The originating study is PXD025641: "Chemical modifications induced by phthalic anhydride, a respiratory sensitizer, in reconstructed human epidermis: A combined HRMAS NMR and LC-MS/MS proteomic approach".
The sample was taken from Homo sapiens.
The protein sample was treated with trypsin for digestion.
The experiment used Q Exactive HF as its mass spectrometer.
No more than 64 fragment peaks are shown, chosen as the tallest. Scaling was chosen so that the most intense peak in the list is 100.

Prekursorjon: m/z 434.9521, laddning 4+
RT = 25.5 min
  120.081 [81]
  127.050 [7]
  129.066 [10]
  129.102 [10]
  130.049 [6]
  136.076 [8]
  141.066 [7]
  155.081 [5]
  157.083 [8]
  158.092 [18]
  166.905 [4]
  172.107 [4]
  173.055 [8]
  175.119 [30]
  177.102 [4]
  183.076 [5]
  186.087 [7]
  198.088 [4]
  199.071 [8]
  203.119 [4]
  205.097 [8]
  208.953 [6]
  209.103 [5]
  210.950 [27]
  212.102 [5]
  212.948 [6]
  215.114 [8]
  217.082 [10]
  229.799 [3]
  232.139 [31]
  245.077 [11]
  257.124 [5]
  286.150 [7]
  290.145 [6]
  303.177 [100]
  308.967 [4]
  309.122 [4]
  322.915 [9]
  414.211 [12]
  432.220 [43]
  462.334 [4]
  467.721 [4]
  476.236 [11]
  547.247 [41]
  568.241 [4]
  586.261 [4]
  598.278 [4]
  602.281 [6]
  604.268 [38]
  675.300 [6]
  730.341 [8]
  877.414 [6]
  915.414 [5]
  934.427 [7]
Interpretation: FGQGAHHAAGQAGN(+0.98)EAGR
Confidence in the match: 99%
Mods: deamidation on N14; Elemental formula: C71H105N27O25; Monoisotopic mass: 1735.7775 Da; Mass error: +1.0 ppm; Matched intensity: 72%; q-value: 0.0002; Stretches of unproven order: F1-G2, Q3-H6, H7-G10
Interpreted peaks:
  120.081 [81] imm(F)
  127.050 [7] unassigned
  129.066 [10] int GA
  129.102 [10] unassigned
  130.049 [6] unassigned
  136.076 [8] unassigned
  141.066 [7] unassigned
  155.081 [5] unassigned
  157.083 [8] unassigned
  158.092 [18] y1-NH3
  166.905 [4] unassigned
  172.107 [4] unassigned
  173.055 [8] int GN(+0.98)
  175.119 [30] y1
  177.102 [4] a2
  183.076 [5] unassigned
  186.087 [7] int GQ
  198.088 [4] unassigned
  199.071 [8] unassigned
  203.119 [4] unassigned
  205.097 [8] b2
  208.953 [6] unassigned
  209.103 [5] int AH
  210.950 [27] unassigned
  212.102 [5] unassigned
  212.948 [6] unassigned
  215.114 [8] y2-NH3
  217.082 [10] int N(+0.98)E-CO
  229.799 [3] unassigned
  232.139 [31] y2
  245.077 [11] int N(+0.98)E
  257.124 [5] int QGA
  286.150 [7] y3-NH3
  290.145 [6] unassigned
  303.177 [100] y3
  308.967 [4] unassigned
  309.122 [4] unassigned
  322.915 [9] unassigned
  414.211 [12] y4-H2O
  432.220 [43] y4
  462.334 [4] unassigned
  467.721 [4] b10^2
  476.236 [11] unassigned
  547.247 [41] y5
  568.241 [4] unassigned
  586.261 [4] y6-H2O
  598.278 [4] b6
  602.281 [6] unassigned
  604.268 [38] y6
  675.300 [6] y7
  730.341 [8] unassigned
  877.414 [6] unassigned
  915.414 [5] unassigned
  934.427 [7] b10